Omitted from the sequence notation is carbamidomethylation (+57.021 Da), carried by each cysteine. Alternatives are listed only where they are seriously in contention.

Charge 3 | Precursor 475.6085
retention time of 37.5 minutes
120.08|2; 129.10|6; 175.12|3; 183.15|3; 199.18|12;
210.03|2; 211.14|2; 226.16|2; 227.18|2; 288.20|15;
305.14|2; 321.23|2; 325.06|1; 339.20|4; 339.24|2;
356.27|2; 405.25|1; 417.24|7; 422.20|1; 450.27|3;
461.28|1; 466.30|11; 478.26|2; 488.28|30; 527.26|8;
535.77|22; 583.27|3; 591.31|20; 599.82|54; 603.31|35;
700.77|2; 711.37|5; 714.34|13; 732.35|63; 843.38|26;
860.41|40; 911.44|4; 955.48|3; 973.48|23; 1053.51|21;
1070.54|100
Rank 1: LIKPLQEDAELR
Confidence: confident
Chemical formula: C63H109N17O20
Monoisotopic mass: 1423.8035 Da
Share of listed intensity explained: 91%
Protein match: Peptide ABC transporter, substrate-binding protein (CMN_02153, A0AAI9EJS1)
Location: 391-402
Organism: Clavibacter nebraskensis
Stretches of unproven order: none
Identified fragments:
175.12,y1
183.15,internal-PL-CO
199.18,a2
211.14,internal-PL
226.16,internal-KP
227.18,b2
288.20,y2
339.20,internal-PLQ
339.24,internal-IKP
417.24,y3
488.28,y4
527.26,y9-NH3(2+)
535.77,y9(2+)
583.27,internal-PLQED
591.31,y10-NH3(2+)
599.82,y10(2+)
603.31,y5
714.34,y6-H2O
732.35,y6
843.38,y7-NH3
860.41,y7
955.48,y8-H2O
973.48,y8
1053.51,y9-NH3
1070.54,y9

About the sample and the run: Sample organism: Clavibacter nebraskensis NCPPB 2581. Sample details: material: bacterial secretome; strain: DOAB232 (weakly aggressive); medium: tomato xylem sap (non-host). Digestion: trypsin. Spectra from Q Exactive.